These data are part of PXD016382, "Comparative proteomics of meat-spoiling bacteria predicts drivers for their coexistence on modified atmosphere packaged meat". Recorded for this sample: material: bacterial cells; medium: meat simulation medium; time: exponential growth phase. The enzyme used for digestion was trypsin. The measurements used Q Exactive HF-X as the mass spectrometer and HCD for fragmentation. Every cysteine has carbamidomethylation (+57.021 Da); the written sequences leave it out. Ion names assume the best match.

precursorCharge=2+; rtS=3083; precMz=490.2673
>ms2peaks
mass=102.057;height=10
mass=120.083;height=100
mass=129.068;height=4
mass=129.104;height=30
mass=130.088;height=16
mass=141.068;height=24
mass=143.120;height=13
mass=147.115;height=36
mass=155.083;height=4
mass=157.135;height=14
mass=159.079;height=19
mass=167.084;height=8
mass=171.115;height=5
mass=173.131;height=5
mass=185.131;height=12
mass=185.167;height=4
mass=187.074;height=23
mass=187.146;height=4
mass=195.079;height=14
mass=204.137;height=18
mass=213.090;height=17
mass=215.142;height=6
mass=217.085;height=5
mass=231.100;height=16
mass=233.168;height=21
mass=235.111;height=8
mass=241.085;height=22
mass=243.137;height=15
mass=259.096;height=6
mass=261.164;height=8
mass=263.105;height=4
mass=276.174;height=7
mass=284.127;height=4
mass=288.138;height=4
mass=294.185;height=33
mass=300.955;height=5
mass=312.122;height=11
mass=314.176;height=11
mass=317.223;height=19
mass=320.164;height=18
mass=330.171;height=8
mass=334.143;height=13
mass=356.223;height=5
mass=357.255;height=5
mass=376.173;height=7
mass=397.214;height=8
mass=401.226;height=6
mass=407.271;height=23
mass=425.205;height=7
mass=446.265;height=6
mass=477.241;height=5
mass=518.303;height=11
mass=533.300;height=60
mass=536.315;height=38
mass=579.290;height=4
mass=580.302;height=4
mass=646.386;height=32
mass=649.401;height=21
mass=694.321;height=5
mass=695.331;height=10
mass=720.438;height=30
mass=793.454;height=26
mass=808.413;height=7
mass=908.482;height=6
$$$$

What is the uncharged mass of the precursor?
Using (m/z − 1.00728) × 2, the mass is 978.520 Da.

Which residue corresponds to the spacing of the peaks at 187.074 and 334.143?
Difference 147.069, in line with phenylalanine (F) (residue mass 147.068).

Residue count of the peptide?
Peptide length = 9 residues.

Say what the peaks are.
immonium E = 102.057, immonium F = 120.083, y1-H2O+ = 129.104, y1-NH3+ = 130.088, y1+ = 147.115, a2+ = 159.079, b2+ = 187.074, y2+ = 204.137, y3+ = 317.223, internal-LSE = 330.171, b3+ = 334.143, y4+ = 446.265, internal-FLSE = 477.241, y5+ = 533.300, y6+ = 646.386, y7+ = 793.454, y8+ = 908.482

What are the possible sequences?
ADFLSEIGK - 99%

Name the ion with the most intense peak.
The peak at m/z 120.083 comes from immonium F, that is, the immonium ion of phenylalanine.

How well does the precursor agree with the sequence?
Calculated m/z: 490.2584; error: +18.2 ppm.